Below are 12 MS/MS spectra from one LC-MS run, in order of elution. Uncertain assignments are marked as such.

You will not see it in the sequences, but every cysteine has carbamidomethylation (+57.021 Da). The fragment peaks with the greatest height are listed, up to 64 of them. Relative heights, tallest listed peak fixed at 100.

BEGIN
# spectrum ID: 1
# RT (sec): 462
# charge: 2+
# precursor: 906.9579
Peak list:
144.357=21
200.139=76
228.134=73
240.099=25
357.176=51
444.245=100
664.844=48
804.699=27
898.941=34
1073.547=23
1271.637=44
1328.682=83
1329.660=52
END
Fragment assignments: y4 at 444.245, y10 at 1073.547, y13 +GPT at 1328.682, y13^2+ at 664.844, b2 +NL at 228.134, b3 +E at 357.176, a2 at 200.139
Sequence: NLEQGPTGSTQQKPAEK
Estimated probability: 0.90
Other contenders: none
Intensity explained: 69% | Backbone bonds with an ion: 5 of 16 | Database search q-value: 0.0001 | Order not fixed by the main ion series: N1-L2, G5-T7, G8-K13, P14-K17

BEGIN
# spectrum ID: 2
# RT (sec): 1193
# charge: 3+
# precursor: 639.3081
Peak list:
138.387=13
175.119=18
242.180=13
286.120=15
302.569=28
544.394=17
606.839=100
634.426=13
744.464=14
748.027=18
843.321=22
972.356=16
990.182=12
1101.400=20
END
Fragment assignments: y1 +R at 175.119, y4 +IKK at 544.394, y6 +AE at 744.464, b7 at 843.321, b8 +E at 972.356, b9 +E at 1101.400
Sequence: [+42.0106]-ADEHYNAEEAAEIKKR
Estimated probability: 0.90
Other contenders: none
Intensity explained: 33% | Backbone bonds with an ion: 6 of 15 | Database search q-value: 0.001 | Order not fixed by the main ion series: A1-A7, A11-E12, I13-K15

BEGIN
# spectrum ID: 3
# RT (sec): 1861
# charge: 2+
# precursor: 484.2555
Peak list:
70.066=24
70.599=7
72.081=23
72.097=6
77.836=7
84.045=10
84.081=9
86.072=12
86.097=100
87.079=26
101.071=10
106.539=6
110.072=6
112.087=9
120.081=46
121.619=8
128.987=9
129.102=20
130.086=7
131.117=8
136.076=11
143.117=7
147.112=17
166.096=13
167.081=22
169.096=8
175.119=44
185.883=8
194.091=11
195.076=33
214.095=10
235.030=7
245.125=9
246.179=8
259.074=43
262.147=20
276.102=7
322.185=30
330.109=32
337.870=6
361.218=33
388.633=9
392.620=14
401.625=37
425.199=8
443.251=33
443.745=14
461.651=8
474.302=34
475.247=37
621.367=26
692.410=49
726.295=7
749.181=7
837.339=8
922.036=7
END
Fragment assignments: y1 +R at 175.119, y2 +S at 262.147, y3 +V at 361.218, y4 +L at 474.302, y5 +F at 621.367, y6 +A at 692.410, b2 +QM[+15.9949] at 276.102, y2-NH3 at 245.125, b2-NH3 at 259.074, b3-NH3 at 330.109, a1 at 101.071, precursor-H2O^2+ at 475.247, immonium V at 72.081, immonium Q-NH3 at 84.045, immonium L/I at 86.097, immonium R-NH3 at 112.087, immonium F at 120.081
Sequence: QM[+15.9949]AFLVSR
Estimated probability: 0.99
Other contenders: none
Intensity explained: 52% | Backbone bonds with an ion: 6 of 7 | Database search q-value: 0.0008 | Order not fixed by the main ion series: Q1-M2

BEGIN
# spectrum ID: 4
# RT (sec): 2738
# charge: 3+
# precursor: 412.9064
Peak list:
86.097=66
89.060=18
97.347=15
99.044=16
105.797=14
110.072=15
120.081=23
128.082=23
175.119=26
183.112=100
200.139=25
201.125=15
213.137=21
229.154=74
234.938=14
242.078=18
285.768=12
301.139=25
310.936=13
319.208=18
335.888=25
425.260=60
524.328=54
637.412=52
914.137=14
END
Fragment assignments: y1 +R at 175.119, y3 +HI at 425.260, y3^2+ at 213.137, y4 +V at 524.328, y5 +L at 637.412, y5^2+ at 319.208, a2 at 200.139, internal-SL-H2O at 183.112, internal-SL at 201.125, immonium L/I at 86.097, immonium H at 110.072
Sequence: QVDGSLLVHIR
Estimated probability: 0.90
Other contenders: none
Intensity explained: 60% | Backbone bonds with an ion: 4 of 10 | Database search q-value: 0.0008 | Order not fixed by the main ion series: Q1-L6, H9-I10

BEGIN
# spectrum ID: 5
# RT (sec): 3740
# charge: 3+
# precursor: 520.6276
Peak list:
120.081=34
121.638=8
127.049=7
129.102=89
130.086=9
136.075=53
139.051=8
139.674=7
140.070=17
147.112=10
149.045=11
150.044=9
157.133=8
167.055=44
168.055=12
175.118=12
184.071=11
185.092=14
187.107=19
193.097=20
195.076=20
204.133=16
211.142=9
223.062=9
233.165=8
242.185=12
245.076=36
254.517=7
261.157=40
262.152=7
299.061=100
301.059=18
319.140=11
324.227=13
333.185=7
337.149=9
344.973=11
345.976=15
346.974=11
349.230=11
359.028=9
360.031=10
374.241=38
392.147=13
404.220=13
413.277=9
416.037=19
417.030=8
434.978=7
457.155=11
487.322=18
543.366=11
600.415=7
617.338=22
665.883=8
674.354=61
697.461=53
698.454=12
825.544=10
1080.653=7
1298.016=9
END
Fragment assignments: y1 +K at 147.112, y2 +G at 204.133, y3 +G at 261.157, y4 +L at 374.241, y5 +I at 487.322, y6 +I at 600.415, y7 +P at 697.461, y7^2+ at 349.230, y8 +K at 825.544, y8^2+ at 413.277, y10^2+ +FL at 543.366, y1-H2O at 129.102, y1-NH3 at 130.086, y2-NH3 at 187.107, b4-H2O at 457.155, internal-PII at 324.227, internal-DEF at 392.147, immonium F at 120.081
Sequence: ETDEFLKPIILGGK
Estimated probability: 0.99
Other contenders: none
Intensity explained: 37% | Backbone bonds with an ion: 9 of 13 | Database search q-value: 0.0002 | Order not fixed by the main ion series: E1-E4, F5-L6

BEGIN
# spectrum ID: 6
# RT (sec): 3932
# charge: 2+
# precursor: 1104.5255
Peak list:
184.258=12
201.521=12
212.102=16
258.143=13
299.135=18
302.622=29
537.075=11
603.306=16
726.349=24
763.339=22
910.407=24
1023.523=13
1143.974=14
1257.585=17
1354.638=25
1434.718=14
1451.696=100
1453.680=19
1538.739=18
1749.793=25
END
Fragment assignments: y7 at 603.306, y8 +C at 763.339, y9 +F at 910.407, y12 +SFL at 1257.585, y13 +P at 1354.638, y14 +P at 1451.696, y14^2+ at 726.349, y15 +S at 1538.739, y17 +PN at 1749.793, b3 +SGL at 258.143, internal-NP at 212.102, internal-SNP at 299.135
Sequence: SGLSNPNSPPSFLFCGPSGTGK
Estimated probability: 0.90
Other contenders: none
Intensity explained: 72% | Backbone bonds with an ion: 9 of 21 | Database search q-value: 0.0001 | Order not fixed by the main ion series: S1-L3, S4-N5, P6-N7, S11-L13, G16-K22

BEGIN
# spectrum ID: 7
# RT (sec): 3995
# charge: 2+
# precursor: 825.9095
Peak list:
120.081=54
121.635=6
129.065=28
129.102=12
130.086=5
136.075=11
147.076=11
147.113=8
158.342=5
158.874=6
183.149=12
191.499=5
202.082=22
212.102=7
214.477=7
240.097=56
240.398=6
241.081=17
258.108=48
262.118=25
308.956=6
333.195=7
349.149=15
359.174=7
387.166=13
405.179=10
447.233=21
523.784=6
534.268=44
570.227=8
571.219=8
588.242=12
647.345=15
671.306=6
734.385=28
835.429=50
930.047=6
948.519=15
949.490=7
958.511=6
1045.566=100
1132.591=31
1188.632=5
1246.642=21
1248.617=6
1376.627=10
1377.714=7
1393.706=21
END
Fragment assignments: y1 +K at 147.113, y2 +W at 333.195, y4 +GG at 447.233, y5 +S at 534.268, y6 +L at 647.345, y7 +S at 734.385, y8 +T at 835.429, y9 +I at 948.519, y10 +P at 1045.566, y11 +S at 1132.591, y12 +N at 1246.642, y13 +F at 1393.706, b2 +EQ at 258.108, b3 +F at 405.179, y1-H2O at 129.102, y1-NH3 at 130.086, b2-H2O at 240.097, b2-NH3 at 241.081, b3-H2O at 387.166, b5-H2O at 588.242, internal-NS at 202.082, internal-FN at 262.118, internal-FNS at 349.149, immonium F at 120.081
Sequence: EQFNSPITSLSGGWK
Estimated probability: 0.99
Other contenders: none
Intensity explained: 77% | Backbone bonds with an ion: 12 of 14 | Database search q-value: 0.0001 | Order not fixed by the main ion series: E1-Q2

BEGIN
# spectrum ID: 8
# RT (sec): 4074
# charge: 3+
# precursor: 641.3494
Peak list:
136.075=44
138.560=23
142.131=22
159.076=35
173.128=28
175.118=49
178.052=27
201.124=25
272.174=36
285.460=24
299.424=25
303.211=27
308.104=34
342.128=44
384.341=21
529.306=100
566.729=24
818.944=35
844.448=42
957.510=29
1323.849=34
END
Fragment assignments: y1 +R at 175.118, y2 +K at 303.211, y4 +PE at 529.306, y7 +TVD at 844.448, b2 +SA at 159.076, internal-DPE at 342.128
Sequence: SAQDLISHLLTVDPEKR
Estimated probability: 0.90
Other contenders: none
Intensity explained: 41% | Backbone bonds with an ion: 5 of 16 | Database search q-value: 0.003 | Order not fixed by the main ion series: S1-A2, Q3-L10, T11-D13, P14-E15

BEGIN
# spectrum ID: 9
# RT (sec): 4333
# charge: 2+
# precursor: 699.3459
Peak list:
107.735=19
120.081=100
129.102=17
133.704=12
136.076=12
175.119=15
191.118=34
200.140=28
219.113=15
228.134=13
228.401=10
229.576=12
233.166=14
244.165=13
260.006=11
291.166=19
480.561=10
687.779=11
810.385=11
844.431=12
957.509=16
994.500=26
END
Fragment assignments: y3 +GSK at 291.166, y7 at 810.385, y9 +AL at 994.500, b2 +AF at 219.113, y1-H2O at 129.102, a2 at 191.118, immonium F at 120.081
Sequence: AFGQALDFAWGSK
Estimated probability: 0.90
Other contenders: none
Intensity explained: 52% | Backbone bonds with an ion: 4 of 12 | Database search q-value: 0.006 | Order not fixed by the main ion series: A1-F2, G3-Q4, A5-L6, D7-W10, G11-K13

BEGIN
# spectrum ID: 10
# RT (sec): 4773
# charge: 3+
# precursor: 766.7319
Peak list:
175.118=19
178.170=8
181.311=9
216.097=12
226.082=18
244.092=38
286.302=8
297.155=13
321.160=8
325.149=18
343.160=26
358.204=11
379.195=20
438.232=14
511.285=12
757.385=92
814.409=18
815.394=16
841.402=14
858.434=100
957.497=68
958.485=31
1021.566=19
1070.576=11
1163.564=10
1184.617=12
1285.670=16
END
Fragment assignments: y1 +R at 175.118, y6 at 757.385, y6^2+ at 379.195, y7 +T at 858.434, y8 +V at 957.497, y9 +L at 1070.576, y10 +N at 1184.617, y11 +T at 1285.670, b2 +EN at 244.092, b3 +V at 343.160, y7-NH3 at 841.402, b2-H2O at 226.082, b3-H2O at 325.149, b4-H2O at 438.232, a2 at 216.097
Sequence: ENVLANGPAFTNLVTPENLER
Estimated probability: 0.90
Other contenders: none
Intensity explained: 75% | Backbone bonds with an ion: 9 of 20 | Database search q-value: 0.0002 | Order not fixed by the main ion series: E1-N2, L4-F10, P16-E20

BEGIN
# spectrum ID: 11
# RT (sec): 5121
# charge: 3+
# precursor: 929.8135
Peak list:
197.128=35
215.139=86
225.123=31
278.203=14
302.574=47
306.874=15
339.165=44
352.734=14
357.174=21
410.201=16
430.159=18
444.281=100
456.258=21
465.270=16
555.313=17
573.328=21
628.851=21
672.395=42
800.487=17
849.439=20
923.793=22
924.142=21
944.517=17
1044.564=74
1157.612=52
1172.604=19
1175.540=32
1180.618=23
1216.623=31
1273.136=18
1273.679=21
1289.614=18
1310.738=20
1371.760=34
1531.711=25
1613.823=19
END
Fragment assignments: y4 at 444.281, y5 +E at 573.328, y6 +V at 672.395, y7 +K at 800.487, y8^2+ +E at 465.270, y9 +D at 1044.564, y11^2+ +VL at 628.851, y12 +D at 1371.760, y16^2+ at 944.517, y20^2+ at 1180.618, y22^2+ +NA at 1273.136, b3 +ELN at 357.174, b10 at 1175.540, b13 +IQD at 1531.711, b20^2+ at 1172.604, y5-H2O at 555.313, y8-H2O^2+ at 456.258, b2-H2O at 225.123, b3-H2O at 339.165, b4-H2O at 410.201, a2 at 215.139, precursor-NH3^3+ at 924.142, internal-NADE at 430.159
Sequence: ELNADEVEKFIQDVLDEKVEPSIK
Estimated probability: 0.99
Other contenders: none
Intensity explained: 69% | Backbone bonds with an ion: 13 of 23 | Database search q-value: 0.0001 | Order not fixed by the main ion series: E1-L2, D5-E8, K9-F10, I11-Q12, V14-L15, P21-K24

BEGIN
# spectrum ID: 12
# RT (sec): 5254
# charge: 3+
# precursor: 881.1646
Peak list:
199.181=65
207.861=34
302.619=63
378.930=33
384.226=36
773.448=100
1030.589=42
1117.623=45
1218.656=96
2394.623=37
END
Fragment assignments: y7 at 773.448, y10 +GSI at 1030.589, y11 +S at 1117.623, y12 +T at 1218.656, a2 at 199.181
Sequence: LIEFPSVLLPSNITSGSIVDITVAR
Estimated probability: 0.60
Other contenders: none

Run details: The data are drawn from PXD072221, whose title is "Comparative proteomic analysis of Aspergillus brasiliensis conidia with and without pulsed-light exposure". The material is from Aspergillus brasiliensis CBS 101740. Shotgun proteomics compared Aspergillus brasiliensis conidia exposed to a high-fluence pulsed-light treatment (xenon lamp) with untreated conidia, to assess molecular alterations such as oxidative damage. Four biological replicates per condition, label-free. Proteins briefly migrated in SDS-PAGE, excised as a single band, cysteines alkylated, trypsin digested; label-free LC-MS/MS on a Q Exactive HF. The sample: strain: CBS 101740; material: conidia; treatment: untreated control; dose: 0 J/cm2. Protease for the digest: trypsin. Note that the instrument was Q Exactive HF.